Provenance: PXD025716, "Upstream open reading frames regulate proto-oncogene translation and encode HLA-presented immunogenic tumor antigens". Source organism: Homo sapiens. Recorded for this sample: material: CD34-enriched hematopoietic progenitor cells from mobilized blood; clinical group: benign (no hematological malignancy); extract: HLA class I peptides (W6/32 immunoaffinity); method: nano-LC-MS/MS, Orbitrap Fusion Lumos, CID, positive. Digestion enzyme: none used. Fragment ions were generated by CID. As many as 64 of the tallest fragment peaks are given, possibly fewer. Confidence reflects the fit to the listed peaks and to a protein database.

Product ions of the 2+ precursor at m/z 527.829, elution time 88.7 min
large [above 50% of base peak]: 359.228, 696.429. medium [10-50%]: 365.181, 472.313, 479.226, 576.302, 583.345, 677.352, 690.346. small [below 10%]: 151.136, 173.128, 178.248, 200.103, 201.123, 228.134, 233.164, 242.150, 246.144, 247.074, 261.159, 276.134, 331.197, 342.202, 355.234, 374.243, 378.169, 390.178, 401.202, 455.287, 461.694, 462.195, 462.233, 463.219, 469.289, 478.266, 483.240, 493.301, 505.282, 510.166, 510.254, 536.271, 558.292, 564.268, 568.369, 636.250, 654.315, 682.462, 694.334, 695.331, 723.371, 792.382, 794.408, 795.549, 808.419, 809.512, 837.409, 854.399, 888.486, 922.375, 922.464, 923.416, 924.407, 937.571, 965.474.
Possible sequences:
* LLQDIILQV 0.95
Monoisotopic mass: 1053.6434 Da; Share of listed intensity explained: 52%
Peak identities:
| m/z | ion |
|---|---|
| 246.144 | y_2 +QV |
| 359.228 | y_3 +L |
| 472.313 | y_4 +I |
| 355.234 | b_3 +LLQ |
| 583.345 | b_5 +DI |
| 696.429 | b_6 +I |
| 809.512 | b_7 +L |
| 937.571 | b_8 +Q |
| 228.134 | y_2-18 |
| 342.202 | y_3-17 |
| 455.287 | y_4-17 |
| 568.369 | y_5-17 |
| 242.150 | int(LQ) |
Looks chimeric with: SLFDLNFQA [z=2] - b_2 201.123, y_3 365.181, b_4 463.219, y_4 479.226, b_5 576.302, b_6 690.346, b_7 837.409, y_7 854.399, b_8 965.474